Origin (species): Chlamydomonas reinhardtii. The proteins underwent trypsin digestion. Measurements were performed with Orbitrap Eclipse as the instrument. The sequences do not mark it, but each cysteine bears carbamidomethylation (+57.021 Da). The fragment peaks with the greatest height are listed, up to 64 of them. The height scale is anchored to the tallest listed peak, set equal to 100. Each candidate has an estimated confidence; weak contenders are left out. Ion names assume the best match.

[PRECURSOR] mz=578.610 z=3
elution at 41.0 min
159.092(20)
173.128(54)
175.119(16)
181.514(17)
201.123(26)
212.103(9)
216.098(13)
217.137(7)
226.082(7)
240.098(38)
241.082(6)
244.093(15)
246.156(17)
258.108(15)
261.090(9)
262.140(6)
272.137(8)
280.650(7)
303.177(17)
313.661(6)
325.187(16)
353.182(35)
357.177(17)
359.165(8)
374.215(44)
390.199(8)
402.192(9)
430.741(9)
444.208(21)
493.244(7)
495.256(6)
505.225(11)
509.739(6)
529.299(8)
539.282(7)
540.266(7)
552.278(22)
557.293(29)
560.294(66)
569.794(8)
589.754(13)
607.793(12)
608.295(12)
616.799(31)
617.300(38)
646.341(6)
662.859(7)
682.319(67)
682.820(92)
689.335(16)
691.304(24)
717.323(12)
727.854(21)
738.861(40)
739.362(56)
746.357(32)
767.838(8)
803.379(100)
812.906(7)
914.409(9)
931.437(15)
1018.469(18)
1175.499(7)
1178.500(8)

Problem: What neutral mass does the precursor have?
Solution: It is 1732.808 Da, since (m/z − 1.00728) × 3 gives that value.

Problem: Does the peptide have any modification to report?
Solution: No, none.

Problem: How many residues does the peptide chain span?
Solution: Residues: 14.

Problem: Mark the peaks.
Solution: 682.820 is y11++ isotope, 682.319 is y11++, 739.362 is y12++ isotope, 738.861 is y12++, 617.300 is y10++ isotope, 240.098 is b2-H2O+, 353.182 is b3-H2O+, 616.799 is y10++, 691.304 is y5+, 552.278 is y9++, 159.092 is imm(W), 258.108 is b2+, 608.295 is y10-H2O++ isotope, 607.793 is y10-H2O++, 505.225 is y4+, 390.199 is y3+, 495.256 is y8++, 241.082 is b2-NH3+, 262.140 is y2+

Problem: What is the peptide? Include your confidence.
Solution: EQIMENGKIWDQDK
Assignment confidence: confident, 99%
Other candidates: n/a
Apparently also in the isolation window: TVENICSQGGEWAQR, 3+, precursor 578.93. Ions: 175.119 is y1+, 201.123 is b2+, 303.177 is y2+, 374.215 is y3+, 444.208 is b4+, 557.293 is b5+, 560.294 is y4+, 689.335 is y5+, 717.323 is b6+, 746.357 is y6+, 803.379 is y7+, 931.437 is y8+, 1018.469 is y9+, 1175.499 is b11+, 1178.500 is y10+